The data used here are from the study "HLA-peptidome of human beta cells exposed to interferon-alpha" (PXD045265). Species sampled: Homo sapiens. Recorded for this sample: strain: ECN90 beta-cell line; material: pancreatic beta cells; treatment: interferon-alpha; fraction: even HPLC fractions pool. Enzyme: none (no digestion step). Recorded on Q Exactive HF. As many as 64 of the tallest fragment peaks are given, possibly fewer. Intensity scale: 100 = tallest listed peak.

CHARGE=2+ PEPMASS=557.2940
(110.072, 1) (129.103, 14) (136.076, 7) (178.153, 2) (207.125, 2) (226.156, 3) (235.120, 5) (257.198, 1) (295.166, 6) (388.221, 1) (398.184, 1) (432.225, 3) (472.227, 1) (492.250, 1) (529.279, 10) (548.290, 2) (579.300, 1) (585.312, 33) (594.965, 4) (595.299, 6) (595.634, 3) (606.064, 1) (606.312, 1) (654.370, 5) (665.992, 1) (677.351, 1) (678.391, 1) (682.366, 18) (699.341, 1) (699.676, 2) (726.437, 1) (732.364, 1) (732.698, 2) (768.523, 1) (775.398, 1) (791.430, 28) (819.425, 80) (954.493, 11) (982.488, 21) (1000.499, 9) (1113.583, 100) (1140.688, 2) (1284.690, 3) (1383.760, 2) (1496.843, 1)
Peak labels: 110.072: H immonium, 136.076: Y immonium, 207.125: internal PH-CO, 235.120: internal PH, 295.166: y2+, 398.184: b4-NH3+, 432.225: y3+, 472.227: b5+, 529.279: y4+, 548.290: precursor-H2O++, 585.312: b6+, 654.370: a7+, 682.366: b7+, 791.430: a8+, 819.425: b8+, 954.493: a9+, 982.488: b9+, 1113.583: precursor+
ID: SRNGGIPHYL
Est. probability: 0.99
Mass error: +0.7 ppm; Backbone bonds with an ion: 5 of 9; Protein match: CLIP-associating protein 1 (CLASP1, Q7Z460); Location: 842-851; Order not shown by the fragments: S1-G5